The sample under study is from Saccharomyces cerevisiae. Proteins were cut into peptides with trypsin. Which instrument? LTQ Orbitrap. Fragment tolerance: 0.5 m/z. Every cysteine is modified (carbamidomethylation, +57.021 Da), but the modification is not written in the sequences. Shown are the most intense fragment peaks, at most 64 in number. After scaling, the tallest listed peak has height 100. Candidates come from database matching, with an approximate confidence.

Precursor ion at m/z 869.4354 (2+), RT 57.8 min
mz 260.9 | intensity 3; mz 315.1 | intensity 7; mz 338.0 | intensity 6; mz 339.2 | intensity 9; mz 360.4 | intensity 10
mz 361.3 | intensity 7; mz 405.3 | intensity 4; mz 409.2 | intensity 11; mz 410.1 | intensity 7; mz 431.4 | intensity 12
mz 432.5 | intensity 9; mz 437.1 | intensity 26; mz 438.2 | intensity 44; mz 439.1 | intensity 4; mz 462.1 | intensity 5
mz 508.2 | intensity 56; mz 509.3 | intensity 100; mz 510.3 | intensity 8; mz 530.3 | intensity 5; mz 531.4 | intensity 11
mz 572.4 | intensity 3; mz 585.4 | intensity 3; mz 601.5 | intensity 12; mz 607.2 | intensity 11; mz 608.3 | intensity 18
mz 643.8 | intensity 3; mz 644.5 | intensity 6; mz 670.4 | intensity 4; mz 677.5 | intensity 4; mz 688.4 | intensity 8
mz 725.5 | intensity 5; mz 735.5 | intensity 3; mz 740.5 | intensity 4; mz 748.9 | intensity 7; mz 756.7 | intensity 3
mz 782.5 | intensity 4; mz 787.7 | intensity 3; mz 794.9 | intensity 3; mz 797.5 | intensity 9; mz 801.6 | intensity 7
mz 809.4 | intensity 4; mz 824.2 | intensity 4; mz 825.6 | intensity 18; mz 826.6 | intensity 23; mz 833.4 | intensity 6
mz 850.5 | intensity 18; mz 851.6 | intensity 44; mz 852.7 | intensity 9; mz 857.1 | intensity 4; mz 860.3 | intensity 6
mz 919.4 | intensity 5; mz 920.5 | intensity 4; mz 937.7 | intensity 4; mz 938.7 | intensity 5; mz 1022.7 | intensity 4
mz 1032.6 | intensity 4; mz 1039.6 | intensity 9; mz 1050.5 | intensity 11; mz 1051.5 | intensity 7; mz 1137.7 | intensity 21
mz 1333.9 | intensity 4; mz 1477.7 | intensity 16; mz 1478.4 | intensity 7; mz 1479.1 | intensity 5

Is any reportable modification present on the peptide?
Nope.

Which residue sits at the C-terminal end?
K, that is, lysine.

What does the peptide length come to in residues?
Peptide length = 14 residues.

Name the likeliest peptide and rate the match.
LQYFFTHLSPQDNK - 99%

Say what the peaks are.
601.5 (y5); 688.4 (y6); 801.6 (y7); 938.7 (y8); 1039.6 (y9); 1333.9 (y11); 748.9 (y12^2); 405.3 (b3); 1050.5 (b8); 1137.7 (b9); 1477.7 (b12); 670.4 (y6-18); 782.5 (b6-18); 919.4 (b7-18); 1032.6 (b8-18); 1051.5 (b8 iso1)

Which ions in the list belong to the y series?
y5, y6, y7, y8, y9, y11 and y12.